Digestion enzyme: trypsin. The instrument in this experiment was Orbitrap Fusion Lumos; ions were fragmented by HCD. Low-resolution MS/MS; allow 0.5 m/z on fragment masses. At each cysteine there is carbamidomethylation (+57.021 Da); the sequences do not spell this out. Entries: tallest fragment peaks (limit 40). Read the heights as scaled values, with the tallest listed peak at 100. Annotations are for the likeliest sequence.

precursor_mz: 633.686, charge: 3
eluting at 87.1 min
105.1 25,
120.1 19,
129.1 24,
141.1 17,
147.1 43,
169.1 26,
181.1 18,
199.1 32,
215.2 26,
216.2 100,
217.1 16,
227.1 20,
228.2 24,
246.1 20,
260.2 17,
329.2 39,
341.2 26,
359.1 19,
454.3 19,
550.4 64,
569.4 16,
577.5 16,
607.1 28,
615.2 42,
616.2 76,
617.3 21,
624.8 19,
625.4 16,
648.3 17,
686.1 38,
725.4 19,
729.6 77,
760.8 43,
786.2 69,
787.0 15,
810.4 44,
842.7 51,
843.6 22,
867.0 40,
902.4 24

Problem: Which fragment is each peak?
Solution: 147.1 -> y1 +K, 260.2 -> y2 +L, 550.4 -> y9(2+), 607.1 -> y10(2+) +L, 686.1 -> y12(2+) +GT, 729.6 -> y13(2+) +S, 786.2 -> y14(2+) +L, 842.7 -> y15(2+) +I, 216.2 -> b2 +SQ, 329.2 -> b3 +I, 129.1 -> y1-H2O, 569.4 -> b6-NH3

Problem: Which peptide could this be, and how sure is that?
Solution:
1. SQILSGTLPQDELKELK: 99%

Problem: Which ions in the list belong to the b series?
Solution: b2 and b3.

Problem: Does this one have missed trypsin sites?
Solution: 1, C-terminal to K14.